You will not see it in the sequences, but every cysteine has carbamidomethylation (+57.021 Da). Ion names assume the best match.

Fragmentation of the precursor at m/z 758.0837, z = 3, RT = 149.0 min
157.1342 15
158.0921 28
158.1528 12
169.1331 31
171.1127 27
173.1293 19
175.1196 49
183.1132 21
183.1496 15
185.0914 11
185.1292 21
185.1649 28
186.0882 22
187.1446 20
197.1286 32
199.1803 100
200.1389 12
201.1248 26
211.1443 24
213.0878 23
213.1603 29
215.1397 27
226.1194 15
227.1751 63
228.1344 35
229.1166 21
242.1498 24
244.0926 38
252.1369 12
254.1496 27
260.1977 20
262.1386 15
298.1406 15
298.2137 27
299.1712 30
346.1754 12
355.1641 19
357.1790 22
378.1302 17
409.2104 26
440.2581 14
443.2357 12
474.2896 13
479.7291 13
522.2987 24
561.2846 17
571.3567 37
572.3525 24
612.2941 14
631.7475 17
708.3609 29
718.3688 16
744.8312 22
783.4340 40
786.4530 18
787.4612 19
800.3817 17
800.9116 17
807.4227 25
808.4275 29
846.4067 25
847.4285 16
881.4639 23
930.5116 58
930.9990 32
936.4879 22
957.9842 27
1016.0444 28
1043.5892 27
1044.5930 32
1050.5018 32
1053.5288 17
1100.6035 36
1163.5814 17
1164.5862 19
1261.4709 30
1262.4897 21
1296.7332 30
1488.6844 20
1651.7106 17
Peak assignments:
| m/z | ion |
|---|---|
| 262.1386 | y_2 +DK |
| 409.2104 | y_3 +F |
| 1053.5288 | y_9 |
| 881.4639 | y_15^2 |
| 930.9990 | y_16^2 +V |
| 1016.0444 | y_18^2 +GL |
| 242.1498 | b_3 +GAL |
| 299.1712 | b_4 +G |
Match: GALGLVINRPIDIDMATLFDK
How sure: highly likely
Mods: none; Calculated mass: 2271.2297 Da; Explained intensity: 10%; Bonds covered: 7 of 20; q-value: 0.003; Species: Cupriavidus metallidurans; Precursor neutral mass: 2271.229 Da
Probable second peptide in the scan: LLAAGSEMSHASESDYVIINEVFDDALK [z=4] - b_2 227.1751, y_2 260.1977, b_3 298.2137, y_5 561.2846, y_6 708.3609, y_7 807.4227

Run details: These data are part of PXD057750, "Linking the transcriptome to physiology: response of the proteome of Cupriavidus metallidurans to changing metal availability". Taxon: Cupriavidus metallidurans CH34. Experimental condition: medium: Tris-buffered mineral salt medium with sodium gluconate. Peptides were generated by digestion with trypsin. Fragmentation: HCD; instrument: Orbitrap Exploris 480.